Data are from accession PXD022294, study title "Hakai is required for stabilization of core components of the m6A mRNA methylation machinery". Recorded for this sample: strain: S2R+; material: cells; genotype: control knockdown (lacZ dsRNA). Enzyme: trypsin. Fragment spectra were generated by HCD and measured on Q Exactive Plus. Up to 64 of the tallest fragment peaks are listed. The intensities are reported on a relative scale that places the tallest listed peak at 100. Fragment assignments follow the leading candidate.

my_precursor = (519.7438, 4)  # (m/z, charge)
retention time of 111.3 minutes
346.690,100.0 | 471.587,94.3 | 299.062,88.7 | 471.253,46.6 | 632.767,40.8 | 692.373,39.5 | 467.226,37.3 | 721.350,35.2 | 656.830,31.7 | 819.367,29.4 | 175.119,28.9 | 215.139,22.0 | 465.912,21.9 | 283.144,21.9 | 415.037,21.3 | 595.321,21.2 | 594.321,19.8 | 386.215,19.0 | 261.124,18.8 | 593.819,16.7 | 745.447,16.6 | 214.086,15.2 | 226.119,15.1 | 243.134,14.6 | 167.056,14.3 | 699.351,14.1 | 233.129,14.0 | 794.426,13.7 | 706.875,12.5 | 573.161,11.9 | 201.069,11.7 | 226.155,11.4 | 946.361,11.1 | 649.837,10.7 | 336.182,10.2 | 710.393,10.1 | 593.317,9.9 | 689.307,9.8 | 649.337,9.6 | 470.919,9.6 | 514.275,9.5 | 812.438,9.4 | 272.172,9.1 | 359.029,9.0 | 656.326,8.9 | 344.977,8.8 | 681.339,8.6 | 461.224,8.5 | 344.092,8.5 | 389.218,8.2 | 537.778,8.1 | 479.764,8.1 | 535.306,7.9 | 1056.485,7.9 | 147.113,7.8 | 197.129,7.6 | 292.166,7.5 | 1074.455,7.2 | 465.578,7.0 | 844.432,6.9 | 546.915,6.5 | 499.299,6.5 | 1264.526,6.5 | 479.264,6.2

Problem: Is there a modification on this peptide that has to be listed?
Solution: Yes, report N-ethylmaleimide on C7.

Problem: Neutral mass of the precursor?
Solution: It is 2074.946 Da, since (m/z − 1.00728) × 4 gives that value.

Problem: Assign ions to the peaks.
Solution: y1 +R 175.119, y3 +YE 467.226, y4 +K 595.321, y5 +P 692.373, y5^2+ 346.690, y7^2+ +ND 461.224, y9 +C[Nethylmaleimide]D 1264.526, y9^2+ 632.767, y10^2+ +I 689.307, y12^2+ +PY 819.367, b5 699.351, b6 +I 812.438, b5-H2O 681.339, b6-H2O 794.426, a2 283.144, internal-YKP 389.218, internal-C[Nethylmaleimide]DND 573.161

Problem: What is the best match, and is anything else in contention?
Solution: FYKPYIC[Nethylmaleimide]DNDPKYER
Assignment confidence: firm, 99%